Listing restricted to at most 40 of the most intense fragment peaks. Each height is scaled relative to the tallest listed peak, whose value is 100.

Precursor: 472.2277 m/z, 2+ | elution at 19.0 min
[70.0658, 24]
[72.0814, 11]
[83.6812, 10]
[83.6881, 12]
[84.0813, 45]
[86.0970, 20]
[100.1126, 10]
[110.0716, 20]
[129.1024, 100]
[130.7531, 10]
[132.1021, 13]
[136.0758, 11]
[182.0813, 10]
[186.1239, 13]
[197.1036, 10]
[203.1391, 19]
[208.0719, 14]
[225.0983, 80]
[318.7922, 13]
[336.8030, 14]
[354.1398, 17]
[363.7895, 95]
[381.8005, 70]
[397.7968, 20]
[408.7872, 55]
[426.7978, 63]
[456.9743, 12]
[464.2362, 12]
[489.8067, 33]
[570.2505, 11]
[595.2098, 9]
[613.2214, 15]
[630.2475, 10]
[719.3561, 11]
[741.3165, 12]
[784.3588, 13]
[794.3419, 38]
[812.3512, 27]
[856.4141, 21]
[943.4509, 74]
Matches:
1. SHEDSGKAL - 0.99
Modified residues: none
Chemical formula: C38H62N12O16
Calculated monoisotopic mass: 942.4407 Da
Error: +0.2 ppm
Matched intensity: 41%
Bond coverage: 6 of 8
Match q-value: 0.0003
Species: Homo sapiens
Measured neutral mass: 942.441 Da
Stretches of unproven order: D4-G6
Peak identities:
132.1021  y1
203.1391  y2
719.3561  y7
856.4141  y8
225.0983  b2
354.1398  b3
613.2214  b6
741.3165  b7
812.3512  b8
595.2098  b6-H2O
794.3419  b8-H2O
197.1036  a2
784.3588  a8
943.4509  prec
84.0813  Imm-K-NH3
86.0970  Imm-L/I
110.0716  Imm-H

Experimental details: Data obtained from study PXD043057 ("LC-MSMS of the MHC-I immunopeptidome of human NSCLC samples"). The sample was sourced from Homo sapiens. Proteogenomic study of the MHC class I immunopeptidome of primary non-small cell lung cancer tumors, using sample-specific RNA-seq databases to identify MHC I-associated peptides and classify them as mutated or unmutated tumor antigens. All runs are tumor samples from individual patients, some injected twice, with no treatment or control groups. The peptides were analyzed without enzymatic digestion. Instrument: orbitrap.